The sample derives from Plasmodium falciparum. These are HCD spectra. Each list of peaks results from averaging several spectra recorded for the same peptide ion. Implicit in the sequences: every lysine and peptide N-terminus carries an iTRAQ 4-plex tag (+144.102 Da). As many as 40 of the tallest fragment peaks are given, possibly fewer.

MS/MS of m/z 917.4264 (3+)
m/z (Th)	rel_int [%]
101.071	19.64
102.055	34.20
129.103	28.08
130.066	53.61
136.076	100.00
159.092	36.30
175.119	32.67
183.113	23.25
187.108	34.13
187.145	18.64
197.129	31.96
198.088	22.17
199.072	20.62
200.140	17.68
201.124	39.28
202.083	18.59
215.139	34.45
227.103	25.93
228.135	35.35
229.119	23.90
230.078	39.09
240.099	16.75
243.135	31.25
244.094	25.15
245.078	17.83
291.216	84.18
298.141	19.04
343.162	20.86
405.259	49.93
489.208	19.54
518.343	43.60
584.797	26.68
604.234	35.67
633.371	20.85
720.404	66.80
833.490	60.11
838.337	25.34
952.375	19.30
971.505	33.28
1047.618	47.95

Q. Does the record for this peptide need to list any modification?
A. Yes, the peptide is modified: phosphorylation on S8.

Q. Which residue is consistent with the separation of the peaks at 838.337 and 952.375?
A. The difference is 114.038, which corresponds to asparagine (N), residue mass 114.043.

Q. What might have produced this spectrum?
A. DNDDSFNS[Phospho]ELDNITILSDLNK
Probability correct: 95%
Could also be: none in contention

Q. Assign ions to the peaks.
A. 102.055: E immonium, 291.216: y1, 343.162: internal LDN, 405.259: y2, 489.208: b3, 518.343: y3, 604.234: b4, 633.371: y4, 720.404: y5, 833.490: y6, 838.337: b6, 952.375: b7, 1047.618: y8